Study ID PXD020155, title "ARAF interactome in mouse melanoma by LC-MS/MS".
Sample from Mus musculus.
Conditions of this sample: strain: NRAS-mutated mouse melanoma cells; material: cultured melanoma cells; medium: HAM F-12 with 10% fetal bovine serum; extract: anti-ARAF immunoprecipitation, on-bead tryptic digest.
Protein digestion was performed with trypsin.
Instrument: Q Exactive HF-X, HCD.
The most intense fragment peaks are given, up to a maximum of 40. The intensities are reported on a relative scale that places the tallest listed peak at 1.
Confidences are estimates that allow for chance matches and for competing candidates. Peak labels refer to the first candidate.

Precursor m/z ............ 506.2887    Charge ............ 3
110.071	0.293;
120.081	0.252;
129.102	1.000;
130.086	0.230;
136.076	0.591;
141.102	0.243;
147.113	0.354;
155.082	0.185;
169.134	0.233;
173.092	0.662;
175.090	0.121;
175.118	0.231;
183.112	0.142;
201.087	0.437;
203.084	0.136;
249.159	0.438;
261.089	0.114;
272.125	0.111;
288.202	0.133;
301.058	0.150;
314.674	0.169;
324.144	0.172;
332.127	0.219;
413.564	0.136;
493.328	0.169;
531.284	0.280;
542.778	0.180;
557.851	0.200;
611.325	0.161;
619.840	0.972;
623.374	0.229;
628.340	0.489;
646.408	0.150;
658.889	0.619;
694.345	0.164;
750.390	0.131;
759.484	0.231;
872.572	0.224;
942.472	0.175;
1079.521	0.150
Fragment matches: {"y1": 147.113, "y5": 646.408, "y6": 759.484, "y7": 872.572, "y8^2": 493.328, "y9^2": 557.851, "y10^2": 623.374, "y11^2": 658.889, "b2": 201.087, "b3": 272.125, "y1-H2O": 129.102, "y1-NH3": 130.086, "a2": 173.092, "int EAM": 332.127}
Assignment: AEAMEILLSRQKK
How sure: almost certain, 99%
Monoisotopic mass: 1515.8443 Da | Precursor mass error: -0.0 ppm | Species: Mus musculus | Measured neutral mass: 1515.844 Da | Residues whose order the peaks leave open: A1-E2, S9-K12